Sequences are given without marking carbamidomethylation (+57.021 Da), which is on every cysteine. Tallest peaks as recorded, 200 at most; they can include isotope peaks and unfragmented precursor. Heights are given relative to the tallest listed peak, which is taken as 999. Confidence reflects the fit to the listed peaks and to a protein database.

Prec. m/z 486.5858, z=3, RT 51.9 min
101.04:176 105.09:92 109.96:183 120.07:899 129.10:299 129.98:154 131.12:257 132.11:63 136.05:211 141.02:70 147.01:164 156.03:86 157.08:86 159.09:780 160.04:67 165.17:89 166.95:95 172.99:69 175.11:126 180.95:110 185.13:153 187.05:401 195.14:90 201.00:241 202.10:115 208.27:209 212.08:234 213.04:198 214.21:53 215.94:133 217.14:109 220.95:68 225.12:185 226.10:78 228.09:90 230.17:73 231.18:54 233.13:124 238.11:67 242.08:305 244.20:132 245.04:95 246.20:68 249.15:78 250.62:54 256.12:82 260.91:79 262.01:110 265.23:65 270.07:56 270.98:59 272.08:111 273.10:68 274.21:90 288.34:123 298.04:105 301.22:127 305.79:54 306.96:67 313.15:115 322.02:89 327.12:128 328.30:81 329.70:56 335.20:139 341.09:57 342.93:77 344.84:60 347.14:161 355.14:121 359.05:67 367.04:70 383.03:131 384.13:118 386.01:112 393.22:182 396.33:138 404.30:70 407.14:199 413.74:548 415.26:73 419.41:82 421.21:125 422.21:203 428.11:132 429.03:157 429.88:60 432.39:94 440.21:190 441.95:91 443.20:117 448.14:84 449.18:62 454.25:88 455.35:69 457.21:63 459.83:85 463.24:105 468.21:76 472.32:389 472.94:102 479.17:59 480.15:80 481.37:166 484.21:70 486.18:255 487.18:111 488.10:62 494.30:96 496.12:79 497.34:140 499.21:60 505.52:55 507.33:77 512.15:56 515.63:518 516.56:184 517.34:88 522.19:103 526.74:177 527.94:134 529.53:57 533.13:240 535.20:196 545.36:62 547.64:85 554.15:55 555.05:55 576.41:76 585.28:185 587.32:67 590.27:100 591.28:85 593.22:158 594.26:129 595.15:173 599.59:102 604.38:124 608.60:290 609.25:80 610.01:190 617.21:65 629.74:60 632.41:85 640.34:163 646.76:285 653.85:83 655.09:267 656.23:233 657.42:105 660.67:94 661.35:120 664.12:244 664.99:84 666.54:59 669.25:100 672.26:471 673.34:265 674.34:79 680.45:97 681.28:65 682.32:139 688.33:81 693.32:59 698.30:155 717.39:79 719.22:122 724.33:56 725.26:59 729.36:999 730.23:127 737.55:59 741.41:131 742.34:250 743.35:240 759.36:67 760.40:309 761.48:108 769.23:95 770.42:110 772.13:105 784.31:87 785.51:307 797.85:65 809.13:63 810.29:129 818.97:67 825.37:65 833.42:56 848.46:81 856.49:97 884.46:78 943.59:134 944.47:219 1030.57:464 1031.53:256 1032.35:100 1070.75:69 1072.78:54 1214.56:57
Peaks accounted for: imm H at 109.96; y1+ at 147.01; b2+ at 242.08; a3+ at 301.22; y6++ at 393.22; y3+ at 422.21; y7++ at 429.03; y8++ at 472.32; b5-H2O+ at 497.34; y9++ at 515.63; y4+ at 535.20; y5+ at 672.26; y6+ at 785.51; y7+ at 856.49; y8+ at 943.59; y9+ at 1030.57; y9+ isotope at 1031.53
Rank 1: LQSVSSAIHLCDK
Probability correct: 99%
Could also be: nothing close
Mods: only the fixed ones
Chemical formula: C61H104N18O21S
Precursor error: +0.8 ppm
Explained intensity: 15%
Bond coverage: 9 of 12
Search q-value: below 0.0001
Source protein: Receptor-interacting serine/threonine-protein kinase 2 (RIPK2, O43353)
Precursor neutral mass: 1456.736 Da

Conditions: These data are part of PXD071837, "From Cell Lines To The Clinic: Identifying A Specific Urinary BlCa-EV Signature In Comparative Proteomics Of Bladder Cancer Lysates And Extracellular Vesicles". Derived from Homo sapiens. Proteins were proteolysed with trypsin. Acquired on Orbitrap Eclipse with HCD. Fragment masses are of low resolution, good to about 0.5 m/z.